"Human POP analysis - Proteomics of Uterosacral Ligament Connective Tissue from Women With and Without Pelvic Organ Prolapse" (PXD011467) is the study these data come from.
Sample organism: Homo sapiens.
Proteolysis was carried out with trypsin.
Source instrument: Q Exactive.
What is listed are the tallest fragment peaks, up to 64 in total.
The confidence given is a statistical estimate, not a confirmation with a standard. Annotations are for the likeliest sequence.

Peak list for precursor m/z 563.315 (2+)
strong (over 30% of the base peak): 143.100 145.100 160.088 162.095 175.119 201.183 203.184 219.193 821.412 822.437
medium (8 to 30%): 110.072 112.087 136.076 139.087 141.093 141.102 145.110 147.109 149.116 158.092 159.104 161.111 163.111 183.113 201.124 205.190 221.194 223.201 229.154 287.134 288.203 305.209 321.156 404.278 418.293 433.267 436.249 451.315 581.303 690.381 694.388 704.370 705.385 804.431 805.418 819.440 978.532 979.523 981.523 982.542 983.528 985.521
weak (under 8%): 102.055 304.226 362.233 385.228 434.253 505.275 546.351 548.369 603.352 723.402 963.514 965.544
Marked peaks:
175.119 → y1 +R
603.352 → y5
690.381 → y6 +S
436.249 → b1 +(itraq8)-M
723.402 → b4 +SVT
158.092 → y1-NH3
287.134 → y2-NH3
505.275 → b2-H2O
705.385 → b4-H2O
102.055 → imm E
112.087 → imm R-NH3
Plausible peptides:
  (itraq8)-MSVTVER, 95%
Elemental formula: C40[13C]7H84N13[15N]O15S
Monoisotopic mass: 1124.6166 Da
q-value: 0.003
Protein match: Laminin subunit alpha-5 (LAMA5, O15230)
Residues: 2842-2848
Protein's organism: Homo sapiens
Measured neutral mass: 1124.615 Da
Residues whose order the peaks leave open: V3-T4, V5-E6